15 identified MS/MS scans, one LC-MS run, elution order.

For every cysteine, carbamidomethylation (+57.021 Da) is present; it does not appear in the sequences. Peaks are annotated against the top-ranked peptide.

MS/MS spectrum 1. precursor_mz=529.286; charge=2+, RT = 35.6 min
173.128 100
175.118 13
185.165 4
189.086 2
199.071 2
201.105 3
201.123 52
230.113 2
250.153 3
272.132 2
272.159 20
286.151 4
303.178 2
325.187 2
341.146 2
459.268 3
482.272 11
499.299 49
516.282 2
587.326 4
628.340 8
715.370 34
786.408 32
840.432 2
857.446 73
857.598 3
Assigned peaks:
175.12 y1 +R
303.18 y2 +Q
499.30 y4 +PV
628.34 y5 +E
715.37 y6 +S
786.41 y7 +A
857.45 y8 +A
201.12 b2 +SI
272.16 b3 +A
286.15 y2-NH3
482.27 y4-NH3
325.19 b4-H2O
173.13 a2
230.11 AAS internal
First choice: SIAASEPVQR, 99%
PTMs: none
Theoretical neutral mass: 1056.5564 Da
Bonds covered: 7 of 9
Taxon: Pseudomonas aeruginosa

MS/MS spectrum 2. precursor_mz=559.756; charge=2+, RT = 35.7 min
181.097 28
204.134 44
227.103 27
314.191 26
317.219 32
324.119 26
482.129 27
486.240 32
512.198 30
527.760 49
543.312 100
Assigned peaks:
204.13 y2 +GK
317.22 y3 +L
543.31 y5 +PE
486.24 y9²⁺
181.10 b2-CH4SO
512.20 b5-CH4SO
227.10 PE internal
First choice: M[Oxidation]PSEDPELGK, 90%
PTMs: oxidation on M1
Theoretical neutral mass: 1117.4961 Da
Bonds covered: 4 of 9
Taxon: Pseudomonas aeruginosa

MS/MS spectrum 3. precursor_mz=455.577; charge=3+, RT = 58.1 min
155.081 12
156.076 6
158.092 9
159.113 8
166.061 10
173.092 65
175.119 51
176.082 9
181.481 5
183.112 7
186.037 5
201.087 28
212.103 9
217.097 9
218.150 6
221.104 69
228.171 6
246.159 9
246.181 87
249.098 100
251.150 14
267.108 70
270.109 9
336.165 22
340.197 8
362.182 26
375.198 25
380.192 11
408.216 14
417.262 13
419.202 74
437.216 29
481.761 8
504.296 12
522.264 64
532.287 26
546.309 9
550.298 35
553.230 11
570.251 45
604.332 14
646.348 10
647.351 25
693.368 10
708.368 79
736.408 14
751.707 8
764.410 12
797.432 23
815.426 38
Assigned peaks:
246.18 y2 +VK
604.33 y5 +KDD
815.43 y7 +PN
408.22 y7²⁺
267.11 b2 +EH
380.19 b3 +L
437.22 b4 +G
550.30 b5 +L
647.35 b6 +P
228.17 y2-H2O
249.10 b2-H2O
362.18 b3-H2O
419.20 b4-H2O
532.29 b5-H2O
212.10 PN internal
251.15 HL internal
340.20 PNK internal
570.25 PNKDD internal
First choice: EHLGLPNKDDVK, 99%
PTMs: none
Theoretical neutral mass: 1363.7096 Da
Bonds covered: 7 of 11
Taxon: Pseudomonas aeruginosa

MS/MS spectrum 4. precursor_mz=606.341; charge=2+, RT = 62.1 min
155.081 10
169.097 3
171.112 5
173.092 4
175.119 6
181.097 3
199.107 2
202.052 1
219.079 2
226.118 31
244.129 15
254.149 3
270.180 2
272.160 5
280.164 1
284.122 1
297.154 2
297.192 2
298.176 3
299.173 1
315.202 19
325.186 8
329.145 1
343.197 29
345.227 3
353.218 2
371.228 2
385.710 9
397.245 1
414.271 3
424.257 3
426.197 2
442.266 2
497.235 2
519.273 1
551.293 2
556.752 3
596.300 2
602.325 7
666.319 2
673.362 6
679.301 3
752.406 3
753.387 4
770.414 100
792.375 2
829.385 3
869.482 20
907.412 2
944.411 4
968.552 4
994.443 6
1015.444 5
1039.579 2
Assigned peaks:
175.12 y1 +R
345.23 y3 +AV
602.33 y6 +GAE
673.36 y7 +A
770.41 y8 +P
385.71 y8²⁺
869.48 y9 +V
968.55 y10 +V
1039.58 y11 +A
173.09 b2 +AT
244.13 b3 +A
343.20 b4 +V
442.27 b5 +V
752.41 y8-H2O
753.39 y8-NH3
155.08 b2-H2O
226.12 b3-H2O
325.19 b4-H2O
424.26 b5-H2O
315.20 a4
414.27 a5
169.10 PA internal
171.11 AV internal
254.15 TAV-H2O internal
270.18 AVV internal
272.16 TAV internal
297.15 PAGA internal
329.15 AGAE internal
371.23 TAVV internal
426.20 PAGAE internal
497.24 PAGAEA internal
First choice: ATAVVPAGAEAVR, 99%
PTMs: none
Theoretical neutral mass: 1210.6670 Da
Bonds covered: 8 of 12
Taxon: Pseudomonas aeruginosa
Further peaks fit a co-eluting peptide: TPADYDYNVR [z=2] - b2 199.11, y4 551.29, y5 666.32, y6 829.39, y7 944.41, y8 1015.44

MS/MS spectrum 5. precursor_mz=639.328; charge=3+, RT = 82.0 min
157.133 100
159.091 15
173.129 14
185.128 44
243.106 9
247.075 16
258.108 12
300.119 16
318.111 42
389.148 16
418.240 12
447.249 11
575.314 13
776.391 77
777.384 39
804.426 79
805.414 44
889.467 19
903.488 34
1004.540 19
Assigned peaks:
447.25 y4
575.31 y5 +Q
804.43 y7 +TQ
903.49 y8 +V
1004.54 y9 +T
185.13 b2 +AL
157.13 a2
243.11 NQ internal
159.09 imm W
First choice: ALGGGWNQQTVTQQQTAK, 90%
PTMs: none
Theoretical neutral mass: 1914.9548 Da
Bonds covered: 6 of 17
Taxon: Pseudomonas aeruginosa

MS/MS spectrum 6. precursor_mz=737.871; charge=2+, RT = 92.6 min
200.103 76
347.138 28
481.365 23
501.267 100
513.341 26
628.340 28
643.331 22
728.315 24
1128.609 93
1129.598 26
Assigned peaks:
501.27 y5
1128.61 y12
200.10 b2 +AQ
347.14 b3 +M[Oxidation]
First choice: AQM[Oxidation]PFGAIAAPAGEK, 90%
PTMs: oxidation on M3
Theoretical neutral mass: 1473.7286 Da
Bonds covered: 3 of 14
Taxon: Pseudomonas aeruginosa

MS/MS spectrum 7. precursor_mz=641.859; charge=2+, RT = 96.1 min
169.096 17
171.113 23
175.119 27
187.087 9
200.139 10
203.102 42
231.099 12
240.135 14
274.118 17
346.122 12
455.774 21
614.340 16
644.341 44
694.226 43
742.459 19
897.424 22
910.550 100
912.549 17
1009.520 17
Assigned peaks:
175.12 y1 +R
742.46 y7
910.55 y9 +PA
455.77 y9²⁺
171.11 b2 +LG
1009.52 b11
240.14 b3-H2O
169.10 PA internal
First choice: LGSDPAANVALVR, 90%
PTMs: none
Theoretical neutral mass: 1281.7041 Da
Bonds covered: 5 of 12
Taxon: Pseudomonas aeruginosa

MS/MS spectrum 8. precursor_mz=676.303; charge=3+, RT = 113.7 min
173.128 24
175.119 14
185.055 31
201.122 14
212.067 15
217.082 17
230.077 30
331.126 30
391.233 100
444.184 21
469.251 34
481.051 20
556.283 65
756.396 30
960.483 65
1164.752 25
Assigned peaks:
469.25 y4
556.28 y5 +S
756.40 y7 +TV
960.48 y9 +GF
230.08 b2 +DN
331.13 b3 +T
212.07 b2-H2O
173.13 SL-CO internal
201.12 SL internal
217.08 ES internal
First choice: DNTESLEDYGFTVSHQGK, 90%
PTMs: none
Theoretical neutral mass: 2025.8916 Da
Bonds covered: 6 of 17
Taxon: Pseudomonas aeruginosa

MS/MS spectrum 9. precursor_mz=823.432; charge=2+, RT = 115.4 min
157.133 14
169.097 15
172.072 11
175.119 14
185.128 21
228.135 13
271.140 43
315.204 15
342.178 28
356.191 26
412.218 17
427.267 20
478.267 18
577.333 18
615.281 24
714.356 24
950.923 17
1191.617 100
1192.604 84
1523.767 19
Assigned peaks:
315.20 y3 +PAK
478.27 y4 +Y
577.33 y5 +V
1191.62 y11
185.13 b2 +AI
356.19 b4 +NG
157.13 a2
271.14 NGV internal
615.28 PASEMV internal
First choice: AINGVPASEMVVYPAK, 90%
PTMs: none
Theoretical neutral mass: 1644.8545 Da
Bonds covered: 6 of 15
Taxon: Pseudomonas aeruginosa

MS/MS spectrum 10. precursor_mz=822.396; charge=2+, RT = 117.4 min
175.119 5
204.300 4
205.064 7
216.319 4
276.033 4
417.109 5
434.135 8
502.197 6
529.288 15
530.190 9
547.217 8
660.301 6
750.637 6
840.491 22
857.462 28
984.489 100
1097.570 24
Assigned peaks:
175.12 y1 +R
529.29 y4 +PAW
984.49 y8
1097.57 y9 +L
205.06 b2 +GM[Oxidation]
434.14 b4 +ND
547.22 b5 +I
660.30 b6 +L
417.11 b4-NH3
530.19 b5-NH3
First choice: GM[Oxidation]NDILPEQTPAWR, 90%
PTMs: oxidation on M2
Theoretical neutral mass: 1642.7773 Da
Bonds covered: 6 of 13
Taxon: Pseudomonas aeruginosa

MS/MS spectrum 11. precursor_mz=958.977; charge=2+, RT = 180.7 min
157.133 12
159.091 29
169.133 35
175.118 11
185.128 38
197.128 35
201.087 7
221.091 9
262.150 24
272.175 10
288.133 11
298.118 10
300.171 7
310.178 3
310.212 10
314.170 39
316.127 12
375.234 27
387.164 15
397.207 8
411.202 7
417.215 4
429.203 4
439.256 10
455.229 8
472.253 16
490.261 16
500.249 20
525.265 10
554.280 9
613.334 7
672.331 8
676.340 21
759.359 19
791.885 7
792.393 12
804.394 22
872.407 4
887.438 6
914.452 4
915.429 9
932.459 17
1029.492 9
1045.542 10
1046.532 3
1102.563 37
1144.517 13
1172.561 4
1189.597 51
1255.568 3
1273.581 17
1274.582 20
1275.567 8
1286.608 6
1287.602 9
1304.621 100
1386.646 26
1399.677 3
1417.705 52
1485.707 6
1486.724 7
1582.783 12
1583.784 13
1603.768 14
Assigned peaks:
175.12 y1 +R
262.15 y2 +S
375.23 y3 +I
490.26 y4 +D
676.34 y5 +W
804.39 y6 +Q
932.46 y7 +Q
1045.54 y8 +L
1102.56 y9 +G
1189.60 y10 +S
1304.62 y11 +D
1417.71 y12 +L
185.13 b2 +LA
314.17 b3 +E
500.25 b4 +W
613.33 b5 +L
872.41 b8 +DSG
472.25 y4-H2O
914.45 y7-H2O
915.43 y7-NH3
1172.56 y10-NH3
1286.61 y11-H2O
1287.60 y11-NH3
157.13 a2
201.09 AE internal
272.18 WL-CO internal
288.13 EW-CO internal
298.12 EW-H2O internal
300.17 WL internal
316.13 EW internal
387.16 AEW internal
159.09 imm W
First choice: LAEWLDSGLQQWDISR, 99%
PTMs: none
Theoretical neutral mass: 1915.9428 Da
Bonds covered: 14 of 15
Taxon: Pseudomonas aeruginosa
Further peaks fit a co-eluting peptide: YGIPVIEDAAQSFGASYK [z=2] - b2 221.09, y2 310.18, y3 397.21, y5 525.27, y6 672.33, y10 1029.49, y11 1144.52, y13 1386.65

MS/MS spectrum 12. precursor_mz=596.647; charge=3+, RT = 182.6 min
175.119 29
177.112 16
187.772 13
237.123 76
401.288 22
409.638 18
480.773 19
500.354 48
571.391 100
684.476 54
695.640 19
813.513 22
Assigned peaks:
175.12 y1 +R
401.29 y3 +II
500.35 y4 +V
571.39 y5 +A
684.48 y6 +L
813.51 y7 +E
237.12 a2
First choice: TYDPTYAYELAVIIR, 90%
PTMs: none
Theoretical neutral mass: 1786.9142 Da
Bonds covered: 6 of 14
Taxon: Pseudomonas aeruginosa

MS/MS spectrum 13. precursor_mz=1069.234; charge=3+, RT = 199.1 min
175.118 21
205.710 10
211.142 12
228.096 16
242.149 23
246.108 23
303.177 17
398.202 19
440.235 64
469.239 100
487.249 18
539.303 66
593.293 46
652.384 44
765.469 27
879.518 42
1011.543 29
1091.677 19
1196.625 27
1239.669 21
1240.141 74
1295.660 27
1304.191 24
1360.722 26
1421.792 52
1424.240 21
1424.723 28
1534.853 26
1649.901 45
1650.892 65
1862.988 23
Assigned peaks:
175.12 y1 +R
303.18 y2 +Q
440.24 y3 +H
539.30 y4 +V
652.38 y5 +I
765.47 y6 +L
879.52 y7 +N
1091.68 y9 +LV
1421.79 y12 +SNE
1534.85 y13 +I
1649.90 y14 +D
1862.99 y16 +NV
1239.67 y23²⁺
1424.24 y27²⁺
246.11 b3 +SGT
487.25 b6 +LGA
228.10 b3-H2O
398.20 b5-H2O
469.24 b6-H2O
242.15 LQ internal
1650.89 y14+i
First choice: SGTLGALQSGALEASNVDISNELVNLIVHQR, 99%
PTMs: none
Theoretical neutral mass: 3204.6739 Da
Bonds covered: 16 of 30
Taxon: Pseudomonas aeruginosa

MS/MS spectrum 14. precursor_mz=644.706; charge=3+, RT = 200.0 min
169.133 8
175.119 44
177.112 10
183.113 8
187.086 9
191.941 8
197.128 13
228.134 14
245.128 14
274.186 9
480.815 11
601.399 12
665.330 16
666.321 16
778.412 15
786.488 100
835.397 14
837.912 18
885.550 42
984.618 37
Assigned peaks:
175.12 y1 +R
274.19 y2 +V
601.40 y5 +TLL
786.49 y7 +GQ
885.55 y8 +V
984.62 y9 +V
228.13 b2 +LN
835.40 b7
245.13 PF internal
First choice: LNFSEPFIVVGQTLLVR, 99%
PTMs: none
Theoretical neutral mass: 1931.0880 Da
Bonds covered: 8 of 16
Taxon: Pseudomonas aeruginosa

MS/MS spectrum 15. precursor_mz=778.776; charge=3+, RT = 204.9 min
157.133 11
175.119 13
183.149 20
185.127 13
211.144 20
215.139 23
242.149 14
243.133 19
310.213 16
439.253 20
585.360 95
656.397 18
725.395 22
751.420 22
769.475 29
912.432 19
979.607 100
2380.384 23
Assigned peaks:
585.36 y5
656.40 y6 +A
769.48 y7 +L
979.61 y9 +PL
243.13 b2 +EL
912.43 b8-H2O
215.14 a2
157.13 LA-CO internal
183.15 PL-CO internal
185.13 LA internal
211.14 PL internal
242.15 LQ internal
310.21 PLV internal
439.25 PLVE internal
First choice: ELNEETITLALQPLLAPLVEK, 90%
PTMs: none
Theoretical neutral mass: 2333.3094 Da
Bonds covered: 5 of 20
Taxon: Pseudomonas aeruginosa

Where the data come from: Derived from Pseudomonas aeruginosa PAO1. Recorded for this sample: material: cells; medium: M9 minimal medium; time: 16 h (mid-log phase). Proteolysis was carried out with trypsin. Acquisition instrument: Q Exactive.